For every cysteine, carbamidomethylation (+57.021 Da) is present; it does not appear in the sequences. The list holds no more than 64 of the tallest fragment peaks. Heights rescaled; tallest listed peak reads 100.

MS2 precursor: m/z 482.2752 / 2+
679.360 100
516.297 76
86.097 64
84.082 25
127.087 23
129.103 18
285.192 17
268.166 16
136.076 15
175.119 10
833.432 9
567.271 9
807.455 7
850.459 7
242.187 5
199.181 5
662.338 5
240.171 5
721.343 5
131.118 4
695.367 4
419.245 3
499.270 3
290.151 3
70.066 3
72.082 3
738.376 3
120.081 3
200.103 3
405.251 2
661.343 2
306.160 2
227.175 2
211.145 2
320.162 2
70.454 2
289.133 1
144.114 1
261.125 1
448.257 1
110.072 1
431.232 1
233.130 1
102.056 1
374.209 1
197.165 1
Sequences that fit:
  LK[Carbamyl]YPLMR, highly likely, 85%
Mass error: -1.4 ppm
Matched intensity: 71%
Order taken from the database: none
Peak labels: 70.07 imm P, 86.10 imm L/I, 136.08 imm Y, 175.12 y1, 211.15 internal PL, 233.13 internal YP-CO, 261.13 internal YP, 268.17 b2-NH3, 285.19 b2, 289.13 y2-NH3, 306.16 y2, 374.21 internal YPL, 419.25 y3, 431.23 b3-NH3, 448.26 b3, 499.27 y4-NH3, 516.30 y4, 662.34 y5-NH3, 679.36 y5, 833.43 y6-NH3, 850.46 y6

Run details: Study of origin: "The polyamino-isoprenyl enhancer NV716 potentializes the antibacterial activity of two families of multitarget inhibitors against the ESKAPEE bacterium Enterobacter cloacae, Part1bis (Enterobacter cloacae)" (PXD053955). organism=Enterobacter cloacae. Cleavage enzyme: trypsin. Spectra from Q Exactive Plus. Multiply charged fragments may be listed at their singly charged m/z, since the data were charge-deconvoluted.